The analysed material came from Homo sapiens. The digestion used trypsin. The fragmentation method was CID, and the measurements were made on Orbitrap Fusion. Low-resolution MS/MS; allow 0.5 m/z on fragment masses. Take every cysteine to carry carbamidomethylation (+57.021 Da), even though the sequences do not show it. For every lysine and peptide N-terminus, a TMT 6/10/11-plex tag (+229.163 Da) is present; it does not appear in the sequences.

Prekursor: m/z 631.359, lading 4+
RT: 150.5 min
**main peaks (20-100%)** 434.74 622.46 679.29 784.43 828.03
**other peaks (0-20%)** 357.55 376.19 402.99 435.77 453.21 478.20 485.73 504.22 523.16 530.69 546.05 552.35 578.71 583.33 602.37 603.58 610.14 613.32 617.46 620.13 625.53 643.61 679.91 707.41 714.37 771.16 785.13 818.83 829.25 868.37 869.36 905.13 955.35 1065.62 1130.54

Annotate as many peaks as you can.
y4 at 504.22; y5 +L at 617.46; y6 +P at 714.37; y8 +PG at 868.37; y8(2+) at 434.74; y9 +S at 955.35; y9(2+) at 478.20; y11(2+) +PI at 583.33; b8(2+) at 679.29; b10(2+) +PI at 784.43; b11(2+) +S at 828.03; b13(2+) +PG at 905.13; y8 M+1 at 869.36

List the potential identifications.
KDEWGLVAPISPGPLTPMR 99%

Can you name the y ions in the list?
y4, y5, y6, y8, y9 and y11.

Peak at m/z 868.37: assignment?
Ion: y8. m/z: 868.37. Corresponds to the last 8 residues (PGPLTPMR), charge 1+.

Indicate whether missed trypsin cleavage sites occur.
1 missed: after K1.

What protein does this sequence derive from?
Microtubule-associated protein 2 (MAP2, P11137), residues 275 to 293.